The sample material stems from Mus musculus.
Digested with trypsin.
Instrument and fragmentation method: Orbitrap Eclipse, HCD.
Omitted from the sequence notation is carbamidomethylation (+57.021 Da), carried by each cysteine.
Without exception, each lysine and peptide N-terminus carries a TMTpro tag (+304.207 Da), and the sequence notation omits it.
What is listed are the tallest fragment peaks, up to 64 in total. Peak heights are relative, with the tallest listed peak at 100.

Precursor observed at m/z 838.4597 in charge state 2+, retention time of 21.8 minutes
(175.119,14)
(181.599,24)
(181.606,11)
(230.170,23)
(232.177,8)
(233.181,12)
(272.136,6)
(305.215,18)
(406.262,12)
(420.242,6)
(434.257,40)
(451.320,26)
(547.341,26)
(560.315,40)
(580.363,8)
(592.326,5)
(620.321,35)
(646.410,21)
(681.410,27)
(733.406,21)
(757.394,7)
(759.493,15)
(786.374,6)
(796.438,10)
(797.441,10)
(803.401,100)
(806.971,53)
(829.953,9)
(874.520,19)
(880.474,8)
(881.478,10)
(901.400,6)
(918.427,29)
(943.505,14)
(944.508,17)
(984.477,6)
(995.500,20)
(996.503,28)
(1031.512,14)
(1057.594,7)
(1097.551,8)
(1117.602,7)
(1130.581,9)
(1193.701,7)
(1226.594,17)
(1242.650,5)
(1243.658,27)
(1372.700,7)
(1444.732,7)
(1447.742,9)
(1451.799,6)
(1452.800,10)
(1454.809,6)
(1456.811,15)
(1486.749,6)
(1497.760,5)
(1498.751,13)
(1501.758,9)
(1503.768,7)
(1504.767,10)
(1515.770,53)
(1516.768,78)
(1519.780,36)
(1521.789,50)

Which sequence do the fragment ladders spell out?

The 2+ precursor at m/z 838.4597 corresponds to a neutral mass of 1674.905 Da.

With water plus a proton (19.018) as the starting point, the y ladder from the C-terminus reads:
y1 451.320: +432.302 = K(+304.21)
y2 580.363: +129.043 = E
y3 681.410: +101.047 = T
y4 796.438: +115.028 = D
y5 943.505: +147.067 = F
y 1242.650: +299.145 = perhaps L/I + W (order unknown)
Going from the last y ion to the whole peptide (MH+): 433.26 = E with the terminal +304.21

b ions in order from the N-terminus, measured from a proton (1.007):
b1 434.257: +433.250 = E with the terminal +304.21
b 620.321: +186.064 = perhaps W, or A + D, or E + G (order unknown)
b 733.406: +113.085 = L/I
b 880.474: +147.068 = F
b 995.500: +115.026 = D
Final b -> MH+ less water: 662.40 = residues left unassigned

From these steps alone: E[186.064 Da]LFDTEK. Mass does not tell L from I, so L stands for either.

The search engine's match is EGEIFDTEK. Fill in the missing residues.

186.064: GE, 186.064 by calculation
Whole peptide: calculated 1674.896 Da, measured 1674.905.

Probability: 0.99
Labelled peaks: 451.320 y1, 580.363 y2, 681.410 y3, 796.438 y4, 943.505 y5, 1242.650 y8, 434.257 b1, 620.321 b3, 733.406 b4, 880.474 b5, 995.500 b6, 406.262 a1, 592.326 a3, 305.215 intact tag, 797.441 y4 13C